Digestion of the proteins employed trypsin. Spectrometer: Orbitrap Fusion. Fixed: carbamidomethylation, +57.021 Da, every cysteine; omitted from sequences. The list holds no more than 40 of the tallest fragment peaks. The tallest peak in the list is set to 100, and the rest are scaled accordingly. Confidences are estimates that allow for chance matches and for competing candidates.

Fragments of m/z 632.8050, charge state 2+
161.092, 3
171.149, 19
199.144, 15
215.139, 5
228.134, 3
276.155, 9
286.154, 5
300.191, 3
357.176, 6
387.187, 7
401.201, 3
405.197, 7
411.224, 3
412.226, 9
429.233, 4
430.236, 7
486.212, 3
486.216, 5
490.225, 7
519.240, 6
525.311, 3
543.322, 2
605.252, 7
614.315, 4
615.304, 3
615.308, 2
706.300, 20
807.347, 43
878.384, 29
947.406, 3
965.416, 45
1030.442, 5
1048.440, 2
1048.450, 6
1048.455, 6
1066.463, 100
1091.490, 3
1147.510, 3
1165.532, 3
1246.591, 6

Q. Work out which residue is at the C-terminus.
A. Arginine (R)

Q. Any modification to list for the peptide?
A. No.

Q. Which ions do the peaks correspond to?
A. 490.225 -> y4+; 605.252 -> y5+ +D; 706.300 -> y6+ +T; 807.347 -> y7+ +T; 878.384 -> y8+ +A; 965.416 -> y9+ +S; 1066.463 -> y10+ +T; 1165.532 -> y11+ +V; 199.144 -> b2+ +VV; 300.191 -> b3+ +T; 947.406 -> y9-H2O+; 1048.455 -> y10-H2O+; 171.149 -> a2+

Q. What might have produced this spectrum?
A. VVTSATTDEEGR (confident, 99%)

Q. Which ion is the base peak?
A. That's y10+ at m/z 1066.463, in other words the last 10 residues (TSATTDEEGR), charge 1+.